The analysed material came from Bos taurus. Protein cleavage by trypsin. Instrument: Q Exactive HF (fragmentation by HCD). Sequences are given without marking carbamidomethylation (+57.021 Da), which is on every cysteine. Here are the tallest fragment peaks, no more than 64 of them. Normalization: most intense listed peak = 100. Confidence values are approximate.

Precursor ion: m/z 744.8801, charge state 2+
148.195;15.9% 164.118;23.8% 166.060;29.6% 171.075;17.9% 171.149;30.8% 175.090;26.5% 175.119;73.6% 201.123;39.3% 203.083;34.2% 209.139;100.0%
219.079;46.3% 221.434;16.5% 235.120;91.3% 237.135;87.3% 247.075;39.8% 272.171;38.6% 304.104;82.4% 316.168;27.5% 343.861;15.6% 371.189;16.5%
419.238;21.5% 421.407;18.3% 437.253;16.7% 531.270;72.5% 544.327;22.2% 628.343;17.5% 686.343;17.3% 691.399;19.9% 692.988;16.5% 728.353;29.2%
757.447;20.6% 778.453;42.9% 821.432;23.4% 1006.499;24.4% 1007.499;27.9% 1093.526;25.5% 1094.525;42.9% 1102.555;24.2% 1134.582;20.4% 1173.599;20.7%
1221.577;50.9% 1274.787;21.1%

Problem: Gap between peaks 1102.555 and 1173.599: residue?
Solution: The spacing comes out at 71.044. That corresponds to alanine (A), residue mass 71.037.

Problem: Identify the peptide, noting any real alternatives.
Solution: {"MALADTELLPCVR": "confident, 99%"}

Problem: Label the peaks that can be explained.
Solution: y1 = 175.119, y4 = 531.270, b2 = 203.083, b3 = 316.168, a2 = 175.090, y9 = 1102.555, y10 = 1173.599

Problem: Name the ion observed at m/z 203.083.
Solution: The signal at m/z 203.083 is annotated b2: the first 2 residues (MA), charge 1+.

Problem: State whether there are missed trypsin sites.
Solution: Missed cleavages: none.